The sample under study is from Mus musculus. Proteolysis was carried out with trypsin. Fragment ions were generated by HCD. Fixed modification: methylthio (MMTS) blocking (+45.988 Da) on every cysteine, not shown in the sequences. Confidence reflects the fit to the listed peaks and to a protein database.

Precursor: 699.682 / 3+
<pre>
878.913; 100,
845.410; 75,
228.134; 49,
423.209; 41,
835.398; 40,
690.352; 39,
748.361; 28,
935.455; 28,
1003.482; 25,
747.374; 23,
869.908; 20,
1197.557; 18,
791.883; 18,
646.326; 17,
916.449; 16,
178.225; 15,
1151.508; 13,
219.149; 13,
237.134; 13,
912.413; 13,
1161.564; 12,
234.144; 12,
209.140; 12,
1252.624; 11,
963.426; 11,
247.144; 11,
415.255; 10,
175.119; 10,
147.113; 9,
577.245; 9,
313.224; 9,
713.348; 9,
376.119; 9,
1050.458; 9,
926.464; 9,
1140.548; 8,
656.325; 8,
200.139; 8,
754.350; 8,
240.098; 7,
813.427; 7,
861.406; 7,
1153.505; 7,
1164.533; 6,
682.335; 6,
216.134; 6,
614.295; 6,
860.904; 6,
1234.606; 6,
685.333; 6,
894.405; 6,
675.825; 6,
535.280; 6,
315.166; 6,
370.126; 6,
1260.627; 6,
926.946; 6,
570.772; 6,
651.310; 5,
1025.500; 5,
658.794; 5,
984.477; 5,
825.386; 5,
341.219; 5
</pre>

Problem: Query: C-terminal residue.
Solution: R (arginine).

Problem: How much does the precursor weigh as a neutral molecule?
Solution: Mass (neutral) 2096.024 Da, computed as (m/z − 1.00728) × 3.

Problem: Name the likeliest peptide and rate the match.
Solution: GGLLSSSANLGHSAPPSSSSQR
Match confidence: 99%

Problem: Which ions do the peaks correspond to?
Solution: 175.119 is y1, 200.139 is a3, 228.134 is b3, 313.224 is a4, 341.219 is b4, 423.209 is y8++, 570.772 is y11++, 651.310 is y6, 748.361 is y7, 791.883 is y16++, 835.398 is y17++, 845.410 is y8, 869.908 is y18-H2O++, 878.913 is y18++, 916.449 is y9, 926.946 is y19-NH3++, 935.455 is y19++, 1003.482 is y10, 1140.548 is y11, 1197.557 is y12, 1234.606 is b14-H2O, 1252.624 is b14

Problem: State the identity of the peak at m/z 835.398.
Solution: The peak at m/z 835.398 belongs to y17++, i.e. the last 17 residues (SSANLGHSAPPSSSSQR), charge 2+.